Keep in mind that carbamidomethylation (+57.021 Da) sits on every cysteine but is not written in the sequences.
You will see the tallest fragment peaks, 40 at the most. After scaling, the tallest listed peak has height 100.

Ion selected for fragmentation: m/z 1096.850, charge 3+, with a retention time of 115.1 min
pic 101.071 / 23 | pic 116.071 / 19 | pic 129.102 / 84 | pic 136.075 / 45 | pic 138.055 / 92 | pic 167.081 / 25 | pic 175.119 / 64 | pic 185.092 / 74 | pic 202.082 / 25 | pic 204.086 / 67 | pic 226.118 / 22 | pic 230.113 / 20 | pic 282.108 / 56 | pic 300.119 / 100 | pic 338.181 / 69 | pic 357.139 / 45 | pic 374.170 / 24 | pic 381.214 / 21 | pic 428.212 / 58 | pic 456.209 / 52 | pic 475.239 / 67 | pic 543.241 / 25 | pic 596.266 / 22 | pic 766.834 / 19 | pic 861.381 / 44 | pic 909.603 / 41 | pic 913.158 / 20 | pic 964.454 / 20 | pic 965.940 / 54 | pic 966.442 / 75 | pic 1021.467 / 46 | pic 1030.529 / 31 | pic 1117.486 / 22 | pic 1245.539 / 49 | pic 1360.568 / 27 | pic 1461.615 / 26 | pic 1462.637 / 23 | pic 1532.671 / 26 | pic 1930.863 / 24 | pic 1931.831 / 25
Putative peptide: GTPSDGVSLSNLTQPSLTATDQQQQEEHYR picked at isotope +1 (fair, 65%); GTPSDGVSLSN[Deamidated]LTQPSLTATDQQQQEEHYR (speculative, 15%); GTPSDGVSLSNLTQ[Deamidated]PSLTATDQQQQEEHYR (speculative, 10%)
Observed mass: 3287.528 Da (M+1 peak)
Peak annotations, assuming the first:
  101.071 Q immonium
  136.075 Y immonium
  175.119 y1
  282.108 internal PSD-H2O
  300.119 internal PSD
  338.181 y2
  357.139 internal PSDG
  456.209 internal PSDGV
  475.239 y3
  596.266 b7-H2O
  766.834 y12^2
  861.381 y6
  965.940 y16^2
  966.442 y16^2 isotope
  1021.467 y17-NH3^2
  1117.486 y8
  1245.539 y9
  1360.568 y10
  1461.615 y11
  1532.671 y12
  1930.863 y16

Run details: Species: Homo sapiens. Conditions of this sample: material: peripheral blood mononuclear cells; treatment: inflammatory stimulation; extract: nuclear proteins; method: Q Exactive LC-MS/MS. Digestion was done with trypsin. Peptide fragmentation: HCD.